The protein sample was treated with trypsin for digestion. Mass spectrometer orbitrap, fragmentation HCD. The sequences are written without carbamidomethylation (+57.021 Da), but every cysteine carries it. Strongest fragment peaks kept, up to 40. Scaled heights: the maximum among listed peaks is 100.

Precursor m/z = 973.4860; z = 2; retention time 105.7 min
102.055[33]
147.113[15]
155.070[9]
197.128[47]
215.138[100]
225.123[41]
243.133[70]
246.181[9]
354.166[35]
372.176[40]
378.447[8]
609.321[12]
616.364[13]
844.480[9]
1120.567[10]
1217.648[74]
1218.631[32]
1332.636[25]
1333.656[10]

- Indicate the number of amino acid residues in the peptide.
  It contains 17 residues.

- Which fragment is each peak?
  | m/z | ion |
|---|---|
| 147.113 | y_1 +K |
| 246.181 | y_2 +V |
| 616.364 | y_6 |
| 844.480 | y_8 +DL |
| 1120.567 | y_10 +FE |
| 1217.648 | y_11 +P |
| 609.321 | y_11++ |
| 243.133 | b_2 +EI |
| 372.176 | b_3 +E |
| 225.123 | b_2-H2O |
| 354.166 | b_3-H2O |
| 102.055 | a_1 |
| 215.138 | a_2 |

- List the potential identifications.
  EIELEDPFEDLGAQ[Deamidated]LVK, 0.90

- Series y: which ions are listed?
  y1, y2, y6, y8, y10 and y11.